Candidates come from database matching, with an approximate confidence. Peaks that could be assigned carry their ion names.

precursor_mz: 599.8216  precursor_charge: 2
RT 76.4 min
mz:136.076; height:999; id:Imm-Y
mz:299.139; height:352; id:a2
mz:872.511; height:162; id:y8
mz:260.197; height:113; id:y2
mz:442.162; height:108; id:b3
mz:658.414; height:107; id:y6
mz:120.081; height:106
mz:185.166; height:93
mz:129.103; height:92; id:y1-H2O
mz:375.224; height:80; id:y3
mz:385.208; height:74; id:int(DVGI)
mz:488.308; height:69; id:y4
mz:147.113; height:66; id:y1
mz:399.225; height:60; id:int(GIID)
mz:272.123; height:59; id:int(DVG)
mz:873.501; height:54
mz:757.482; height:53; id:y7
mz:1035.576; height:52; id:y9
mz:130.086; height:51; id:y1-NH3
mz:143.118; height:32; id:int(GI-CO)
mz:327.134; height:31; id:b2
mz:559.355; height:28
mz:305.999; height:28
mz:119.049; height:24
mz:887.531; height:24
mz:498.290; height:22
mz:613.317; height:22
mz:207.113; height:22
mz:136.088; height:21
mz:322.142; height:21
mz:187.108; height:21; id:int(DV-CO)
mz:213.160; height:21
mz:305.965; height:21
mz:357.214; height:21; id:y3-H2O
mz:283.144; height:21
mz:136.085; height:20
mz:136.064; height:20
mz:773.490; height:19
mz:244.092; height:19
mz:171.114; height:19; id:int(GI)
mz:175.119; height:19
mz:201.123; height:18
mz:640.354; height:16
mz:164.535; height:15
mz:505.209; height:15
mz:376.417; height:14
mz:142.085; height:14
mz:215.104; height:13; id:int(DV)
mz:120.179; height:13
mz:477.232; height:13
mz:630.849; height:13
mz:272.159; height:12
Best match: YYDVGIIDLK
Match confidence: 99%
Other candidates: none in contention
Molecular formula: C57H87N11O17
Precursor mass error: +0.4 ppm
Explained intensity: 77%
Cleavages seen: 8 of 9
From protein: Signaling protein (CD630_02040, Q18CU3)
Protein positions: 97-106
Protein's organism: Clostridioides difficile
Measured neutral mass: 1197.629 Da

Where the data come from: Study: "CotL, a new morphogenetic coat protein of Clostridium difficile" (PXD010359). Sample organism: Clostridioides difficile 630. Sample conditions: strain: 630; material: spores; extract: total spore proteins, urea 8 M. The digesting enzyme was trypsin. Mass spectrometer: Q Exactive HF. Fragmentation method: HCD.